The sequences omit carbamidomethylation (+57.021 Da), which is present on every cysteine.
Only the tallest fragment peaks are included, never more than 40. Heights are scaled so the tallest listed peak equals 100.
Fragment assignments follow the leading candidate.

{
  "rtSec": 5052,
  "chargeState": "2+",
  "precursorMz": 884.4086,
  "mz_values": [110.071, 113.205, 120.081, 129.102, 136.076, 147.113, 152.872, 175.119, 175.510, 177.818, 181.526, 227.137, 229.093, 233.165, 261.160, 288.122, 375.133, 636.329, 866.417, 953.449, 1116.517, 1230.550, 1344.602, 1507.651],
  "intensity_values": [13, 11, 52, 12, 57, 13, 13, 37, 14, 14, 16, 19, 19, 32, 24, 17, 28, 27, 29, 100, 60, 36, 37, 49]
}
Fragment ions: 120.081 -> F immonium, 136.076 -> Y immonium, 175.119 -> y1, 229.093 -> internal NN, 233.165 -> a2, 261.160 -> b2, 636.329 -> y4, 866.417 -> y6, 953.449 -> y7, 1116.517 -> y8, 1230.550 -> y9, 1344.602 -> y10, 1507.651 -> y11
Candidate sequences:
  FLYNNYSTEQFWR: very strong
Modified residues: none
Chemical formula: C84H110N20O23
Monoisotopic mass: 1766.8053 Da
Precursor error: -1.5 ppm
Explained intensity: 77%
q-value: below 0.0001
Protein's organism: Toxoplasma gondii

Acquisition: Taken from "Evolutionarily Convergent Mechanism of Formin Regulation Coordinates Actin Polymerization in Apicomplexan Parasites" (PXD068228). Species: Toxoplasma gondii ME49. The sample: strain: ME49; extract: in-gel tryptic digest. Cleavage enzyme: trypsin. Recorded on Orbitrap Eclipse.